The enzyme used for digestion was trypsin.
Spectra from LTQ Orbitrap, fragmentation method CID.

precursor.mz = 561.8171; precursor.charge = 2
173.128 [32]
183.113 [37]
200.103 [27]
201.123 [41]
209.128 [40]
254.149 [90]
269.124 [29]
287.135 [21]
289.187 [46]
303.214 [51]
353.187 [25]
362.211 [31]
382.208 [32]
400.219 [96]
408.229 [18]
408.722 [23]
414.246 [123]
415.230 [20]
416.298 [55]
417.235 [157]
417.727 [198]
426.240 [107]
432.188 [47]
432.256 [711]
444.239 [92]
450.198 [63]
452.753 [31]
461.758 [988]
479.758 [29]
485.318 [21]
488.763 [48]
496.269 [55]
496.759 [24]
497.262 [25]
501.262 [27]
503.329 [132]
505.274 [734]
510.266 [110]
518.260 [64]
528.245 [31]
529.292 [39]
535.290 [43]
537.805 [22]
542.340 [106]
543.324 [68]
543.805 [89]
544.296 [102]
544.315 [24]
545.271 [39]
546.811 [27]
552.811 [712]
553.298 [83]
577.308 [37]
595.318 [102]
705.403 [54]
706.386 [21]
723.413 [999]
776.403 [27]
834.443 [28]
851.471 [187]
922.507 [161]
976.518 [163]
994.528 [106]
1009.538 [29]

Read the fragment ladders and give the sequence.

Precursor neutral mass is 1121.620 Da (m/z 561.8171, charge state 2+).

y ions read from the C-terminal end; the starting point is water plus a proton (19.018):
y2 303.214: +284.196 = possibly K + R
y3 416.298: +113.084 = L/I
y4 503.329: +87.031 = S
y6 723.413: +220.084 = possibly G + Y
y7 851.471: +128.058 = Q
y8 922.507: +71.036 = A
y9 1009.538: +87.031 = S
Subtracting the last y ion from MH+: 113.09 = L/I

Reading from the N-terminal end, the b series starts at a proton (1.007):
b2 201.123: +200.116 = possibly L/I + S, or T + V
b4 400.219: +199.096 = possibly A + Q
b ion 976.518: +576.299 = residues left unassigned
The gap from the last b ion to the whole peptide (MH+, less water) is 128.10, which corresponds to K

Between the cleavages of b 976.518 and y 303.214, by the precursor mass: 156.10 = R

These singly charged ions give only part of the sequence: LSAQ{220.084}SLRK. Read L as L or I.

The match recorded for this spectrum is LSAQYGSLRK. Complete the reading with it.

- YG: calculated 220.085, observed 220.084
Peptide mass: 1121.619 Da (calculated).

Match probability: 0.99
Explained peaks:
a2	173.128
b2-H2O	183.113
AQ internal	200.103
b2	201.123
b3-H2O	254.149
SAQ-H2O internal	269.124
SAQ internal	287.135
y2	303.214
y6++	362.211
b4-H2O	382.208
b4	400.219
GSLR internal	414.246
y3	416.298
y7-H2O++	417.235
y7-NH3++	417.727
y7++	426.240
SAQY internal	450.198
y8-H2O++	452.753
y8++	461.758
b9-H2O++	479.758
y4-H2O	485.318
b9++	488.763
y9-H2O++	496.269
y9-NH3++	496.759
y9-NH3++ iso1	497.262
y4	503.329
y9++	505.274
y5-H2O	542.340
y5-NH3	543.324
b5-H2O	545.271
precursor-H2O++	552.811
precursor-NH3++	553.298
y6-H2O	705.403
y6-NH3	706.386
y6	723.413
y7-NH3	834.443
y7	851.471
y8	922.507
b9	976.518
y9	1009.538